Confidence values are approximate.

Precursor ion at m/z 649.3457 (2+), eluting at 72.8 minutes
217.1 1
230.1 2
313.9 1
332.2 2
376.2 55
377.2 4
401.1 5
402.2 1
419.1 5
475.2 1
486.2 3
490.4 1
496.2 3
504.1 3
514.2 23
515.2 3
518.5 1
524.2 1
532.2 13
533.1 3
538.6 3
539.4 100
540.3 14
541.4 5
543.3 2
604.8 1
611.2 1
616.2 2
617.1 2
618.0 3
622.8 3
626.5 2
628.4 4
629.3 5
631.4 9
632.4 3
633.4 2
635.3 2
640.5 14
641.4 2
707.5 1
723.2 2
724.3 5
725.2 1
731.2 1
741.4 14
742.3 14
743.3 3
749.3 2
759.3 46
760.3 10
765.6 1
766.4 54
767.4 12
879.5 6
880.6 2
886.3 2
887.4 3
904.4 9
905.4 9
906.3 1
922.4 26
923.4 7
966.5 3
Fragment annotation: y1 at 376.2 | y1 M+1 at 377.2 | b4-H2O at 401.1 | b4-H2O M+1 at 402.2 | b4 at 419.1 | b5-H2O at 514.2 | b5 at 532.2 | b5 M+1 at 533.1 | y2 at 539.4 | y2 M+1 at 540.3 | b6-H2O at 628.4 | b6-NH3 at 629.3 | prec-H2O++ at 640.5 | b7-H2O at 741.4 | b7 at 759.3 | b7 M+1 at 760.3 | y4 at 766.4 | y4 M+1 at 767.4 | y5 at 879.5 | y5 M+1 at 880.6 | b8-H2O at 904.4 | b8 at 922.4 | b8 M+1 at 923.4 | y6 at 966.5
Proposed peptide: DTDSINLYK(+229.16) (0.99)
Mods: a TMT 6/10/11-plex tag on K9; Elemental formula: C54[13C]4H93N12[15N]O20; Theoretical neutral mass: 1296.6764 Da; Precursor error: +0.3 ppm; Intensity explained: 80%; Backbone bonds with an ion: 5 of 8; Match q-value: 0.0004

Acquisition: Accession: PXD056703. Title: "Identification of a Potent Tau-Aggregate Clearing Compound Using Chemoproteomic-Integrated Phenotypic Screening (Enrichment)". The analysed material came from Homo sapiens. Conditions of this sample: strain: SH-SY5Y; material: cell lysate; extract: streptavidin enrichment of probe-labelled proteins. enzyme=trypsin. Spectra were acquired by CID fragmentation; the instrument was Orbitrap Fusion Lumos. Low-resolution MS/MS; allow 0.5 m/z on fragment masses.